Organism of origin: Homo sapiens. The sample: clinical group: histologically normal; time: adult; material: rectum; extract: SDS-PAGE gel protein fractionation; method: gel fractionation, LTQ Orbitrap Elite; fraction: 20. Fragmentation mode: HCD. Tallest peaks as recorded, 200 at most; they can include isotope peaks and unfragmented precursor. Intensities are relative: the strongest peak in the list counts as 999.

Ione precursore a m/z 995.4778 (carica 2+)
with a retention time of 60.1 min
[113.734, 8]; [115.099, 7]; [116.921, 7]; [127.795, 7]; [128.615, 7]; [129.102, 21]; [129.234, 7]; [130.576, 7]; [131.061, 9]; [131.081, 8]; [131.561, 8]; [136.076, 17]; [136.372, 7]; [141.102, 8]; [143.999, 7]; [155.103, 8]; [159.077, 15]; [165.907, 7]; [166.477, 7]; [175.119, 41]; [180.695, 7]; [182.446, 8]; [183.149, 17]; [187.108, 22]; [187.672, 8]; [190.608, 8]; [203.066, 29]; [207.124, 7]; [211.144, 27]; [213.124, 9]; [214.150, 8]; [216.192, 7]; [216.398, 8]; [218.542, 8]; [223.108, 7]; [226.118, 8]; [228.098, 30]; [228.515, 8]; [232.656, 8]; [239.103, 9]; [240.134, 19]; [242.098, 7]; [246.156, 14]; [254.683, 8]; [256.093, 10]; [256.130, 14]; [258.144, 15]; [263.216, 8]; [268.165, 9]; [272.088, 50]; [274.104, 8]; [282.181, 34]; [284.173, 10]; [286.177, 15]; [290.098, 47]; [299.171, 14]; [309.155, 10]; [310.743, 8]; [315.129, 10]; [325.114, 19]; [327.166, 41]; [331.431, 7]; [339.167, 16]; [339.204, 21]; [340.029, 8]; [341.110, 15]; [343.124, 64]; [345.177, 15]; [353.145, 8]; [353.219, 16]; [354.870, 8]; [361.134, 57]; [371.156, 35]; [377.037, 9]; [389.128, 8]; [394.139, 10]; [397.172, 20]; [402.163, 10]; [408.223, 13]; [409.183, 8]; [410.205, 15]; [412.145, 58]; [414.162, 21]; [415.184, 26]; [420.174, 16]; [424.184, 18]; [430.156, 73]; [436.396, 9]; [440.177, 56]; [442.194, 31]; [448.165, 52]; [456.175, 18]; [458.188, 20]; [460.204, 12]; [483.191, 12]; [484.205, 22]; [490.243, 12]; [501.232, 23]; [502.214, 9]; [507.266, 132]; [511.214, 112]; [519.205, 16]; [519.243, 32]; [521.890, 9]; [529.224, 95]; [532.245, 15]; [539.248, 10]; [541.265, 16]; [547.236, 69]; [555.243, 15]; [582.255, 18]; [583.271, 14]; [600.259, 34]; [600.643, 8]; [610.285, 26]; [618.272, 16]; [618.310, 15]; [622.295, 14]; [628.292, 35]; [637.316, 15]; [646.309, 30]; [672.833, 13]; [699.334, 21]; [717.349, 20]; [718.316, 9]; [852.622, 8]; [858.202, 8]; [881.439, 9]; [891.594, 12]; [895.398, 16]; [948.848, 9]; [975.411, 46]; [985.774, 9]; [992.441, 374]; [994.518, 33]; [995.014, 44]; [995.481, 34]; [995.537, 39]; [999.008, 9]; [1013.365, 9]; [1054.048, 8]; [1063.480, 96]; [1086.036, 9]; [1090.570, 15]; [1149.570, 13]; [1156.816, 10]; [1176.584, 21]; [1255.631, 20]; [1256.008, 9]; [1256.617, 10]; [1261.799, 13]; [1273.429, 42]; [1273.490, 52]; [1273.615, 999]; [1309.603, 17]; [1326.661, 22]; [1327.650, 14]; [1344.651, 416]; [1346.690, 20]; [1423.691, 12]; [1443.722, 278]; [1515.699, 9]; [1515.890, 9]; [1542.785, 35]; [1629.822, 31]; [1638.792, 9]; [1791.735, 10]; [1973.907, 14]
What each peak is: y1 +R at 175.119, y2 +A at 246.156, y4 +NF at 507.266, y5 +D at 622.295, y8 +GSE at 895.398, y9 +P at 992.441, y10 +A at 1063.480, y10^2+ at 532.245, y12 +PL at 1273.615, y12^2+ at 637.316, y13 +A at 1344.651, y13^2+ at 672.833, y14 +V at 1443.722, y15 +V at 1542.785, y16 +S at 1629.822, b2 +SD at 203.066, b3 +S at 290.098, b4 +A at 361.134, b5 +S at 448.165, b6 +V at 547.236, b7 +V at 646.309, b8 +A at 717.349, y4-NH3 at 490.243, y9-NH3 at 975.411, y13-H2O at 1326.661, b3-H2O at 272.088, b4-H2O at 343.124, b5-H2O at 430.156, b6-H2O at 529.224, b7-H2O at 628.292, b8-H2O at 699.334, a5 at 420.174, a6 at 519.243, a7 at 618.310, prec^2+ at 995.481, internal SA-CO at 131.081, internal SA at 159.077, internal PL-CO at 183.149, internal SV at 187.108, internal PL at 211.144, internal APG at 226.118, internal ASV-H2O at 240.134, internal DSA-H2O at 256.093, internal ASV at 258.144, internal VAP at 268.165, internal DSA at 274.104, internal APL at 282.181, internal SVV at 286.177, internal LAPG at 339.204, internal SASV at 345.177, internal APLA at 353.219, internal PGSE at 371.156, internal GSED at 389.128
Suggested sequence: SDSASVVAPLAPGSEDNFAR (0.99)
Modified residues: none | Molecular formula: C84H132N24O32 | Calculated mass: 1988.9439 Da | Species: Homo sapiens | Observed mass: 1988.941 Da | Residues whose order the peaks leave open: S1-D2, P9-L10, G13-E15, N17-F18